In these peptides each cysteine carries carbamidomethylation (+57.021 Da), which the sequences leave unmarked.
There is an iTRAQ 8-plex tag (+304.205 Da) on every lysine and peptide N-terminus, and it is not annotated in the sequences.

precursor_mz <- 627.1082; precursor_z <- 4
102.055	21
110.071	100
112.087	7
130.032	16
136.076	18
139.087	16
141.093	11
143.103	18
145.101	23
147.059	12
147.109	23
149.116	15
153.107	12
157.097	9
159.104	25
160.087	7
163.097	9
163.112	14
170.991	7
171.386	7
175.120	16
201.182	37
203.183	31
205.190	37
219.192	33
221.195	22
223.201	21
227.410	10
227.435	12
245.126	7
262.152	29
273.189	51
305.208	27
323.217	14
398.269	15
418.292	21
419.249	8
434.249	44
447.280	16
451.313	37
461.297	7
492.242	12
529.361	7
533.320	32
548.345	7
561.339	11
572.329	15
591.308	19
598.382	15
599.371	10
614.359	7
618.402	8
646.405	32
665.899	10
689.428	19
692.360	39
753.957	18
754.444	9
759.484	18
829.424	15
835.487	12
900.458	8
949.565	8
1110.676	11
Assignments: immonium E (102.06), immonium H (110.07), immonium R-NH3 (112.09), y1 (175.12), y2-NH3 (245.13), y2 (262.15), b1 (434.25), y4 (492.24), b2 (533.32), y5 (591.31), a3 (618.40), b3 (646.41), b7++ (689.43), y6 (692.36), b8++ (753.96), b4 (759.48), y7 (829.42), y8 (900.46), b12-NH3++ (949.57)
Best match: EVIIAKDEVAHTVTESR
Confidence: very high, 99%
Modified residues: only the fixed ones
Elemental formula: C95[13C]14H185N29[15N]2O35
Calculated mass: 2504.4060 Da
Explained intensity: 37%
Bond coverage: 13 of 16
Protein match: non-specific serine/threonine protein kinase (AKT2, A0A8C2QXN0)
Location: 212-228
Species: Capra hircus
Stretches of unproven order: A5-D7, T14-E15

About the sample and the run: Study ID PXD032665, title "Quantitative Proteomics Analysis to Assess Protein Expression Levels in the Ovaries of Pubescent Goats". Sampled organism(s): Capra hircus. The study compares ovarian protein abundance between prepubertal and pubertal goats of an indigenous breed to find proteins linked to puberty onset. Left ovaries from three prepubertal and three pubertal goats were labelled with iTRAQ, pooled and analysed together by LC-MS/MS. Experimental condition: strain: Anhui white goat; material: ovary; itraq mix: prepubertal and pubertal ovaries. The digesting enzyme was trypsin. The spectra were recorded on Q Exactive HF.